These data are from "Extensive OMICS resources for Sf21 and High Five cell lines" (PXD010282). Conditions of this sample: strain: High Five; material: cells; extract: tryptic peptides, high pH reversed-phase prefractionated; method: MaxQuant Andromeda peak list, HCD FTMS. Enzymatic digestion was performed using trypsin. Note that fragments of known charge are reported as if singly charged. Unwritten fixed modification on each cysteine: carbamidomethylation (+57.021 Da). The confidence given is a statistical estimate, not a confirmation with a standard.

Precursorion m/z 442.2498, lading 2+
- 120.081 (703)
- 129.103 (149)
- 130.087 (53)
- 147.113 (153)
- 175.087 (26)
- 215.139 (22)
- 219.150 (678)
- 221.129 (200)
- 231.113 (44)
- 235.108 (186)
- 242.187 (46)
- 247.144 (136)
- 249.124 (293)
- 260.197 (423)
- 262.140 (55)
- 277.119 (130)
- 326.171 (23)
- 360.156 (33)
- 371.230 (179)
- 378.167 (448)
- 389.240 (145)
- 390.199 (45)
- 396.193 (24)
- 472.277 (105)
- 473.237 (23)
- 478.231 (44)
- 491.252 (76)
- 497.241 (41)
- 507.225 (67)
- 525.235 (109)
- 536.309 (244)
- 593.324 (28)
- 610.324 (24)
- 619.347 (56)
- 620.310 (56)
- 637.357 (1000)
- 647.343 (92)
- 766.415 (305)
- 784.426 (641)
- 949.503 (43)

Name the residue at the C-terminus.
Lysine (K)

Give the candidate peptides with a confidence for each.
VFTFELK 99%

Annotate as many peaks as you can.
imm F 120.08 | y1-H2O 129.10 | y1-NH3 130.09 | y1 147.11 | a2 219.15 | int. FT-CO 221.13 | int. FT-H2O 231.11 | y2-H2O 242.19 | b2 247.14 | int. FT 249.12 | y2 260.20 | int. FE 277.12 | int. TFE-H2O 360.16 | y3-H2O 371.23 | int. TFE 378.17 | y3 389.24 | int. FTF 396.19 | int. TFEL 491.25 | int. FTFE 525.24 | y4 536.31 | y5-H2O 619.35 | y5 637.36 | y6-H2O 766.42 | y6 784.43

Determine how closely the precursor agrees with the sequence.
Since the calculated m/z is 442.2498, the error works out to -0.1 ppm.

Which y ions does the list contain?
y1, y2, y3, y4, y5 and y6.

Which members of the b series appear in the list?
b2.

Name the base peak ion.
That peak, m/z 637.357, is y5: the last 5 residues (TFELK), charge 1+.